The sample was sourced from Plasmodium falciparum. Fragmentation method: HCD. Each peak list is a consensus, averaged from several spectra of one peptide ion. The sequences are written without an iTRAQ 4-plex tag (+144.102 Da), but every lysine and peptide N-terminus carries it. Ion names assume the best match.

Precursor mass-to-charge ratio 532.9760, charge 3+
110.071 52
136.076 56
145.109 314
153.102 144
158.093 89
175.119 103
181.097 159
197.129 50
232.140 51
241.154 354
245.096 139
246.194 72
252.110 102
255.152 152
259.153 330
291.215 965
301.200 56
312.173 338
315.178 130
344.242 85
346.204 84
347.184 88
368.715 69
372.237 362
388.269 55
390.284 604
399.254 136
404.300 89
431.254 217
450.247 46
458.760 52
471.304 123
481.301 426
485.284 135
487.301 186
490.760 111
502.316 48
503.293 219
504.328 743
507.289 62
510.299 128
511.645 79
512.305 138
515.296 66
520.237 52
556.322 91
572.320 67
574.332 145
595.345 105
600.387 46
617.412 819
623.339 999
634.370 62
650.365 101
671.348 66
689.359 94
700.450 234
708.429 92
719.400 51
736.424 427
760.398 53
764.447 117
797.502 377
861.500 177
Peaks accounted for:
| m/z | ion |
|---|---|
| 110.071 | immonium H |
| 145.109 | whole tag |
| 245.096 | int. PM[Oxidation] |
| 252.110 | int. HN |
| 255.152 | b3(2+) |
| 259.153 | b1 |
| 291.215 | y1 |
| 312.173 | b4(2+) |
| 344.242 | a2 |
| 368.715 | b5(2+) |
| 372.237 | b2 |
| 390.284 | y2 |
| 399.254 | y6-CH4SO(2+) |
| 431.254 | y6(2+) |
| 481.301 | a3 |
| 487.301 | y3-NH3 |
| 490.760 | b7(2+) |
| 504.328 | y3 |
| 511.645 | precursor-CH4SO(3+) |
| 595.345 | a4 |
| 600.387 | y4-NH3 |
| 617.412 | y4 |
| 623.339 | b4 |
| 700.450 | y5-CH4SO |
| 708.429 | a5 |
| 719.400 | b5-NH3 |
| 736.424 | b5 |
| 764.447 | y5 |
| 797.502 | y6-CH4SO |
| 861.500 | y6 |
What it could be:
#1 NLHNLPM[Oxidation]LNVK (confident)
Share of listed intensity explained: 73%; Bond coverage: 10 of 10; Order not shown by the fragments: none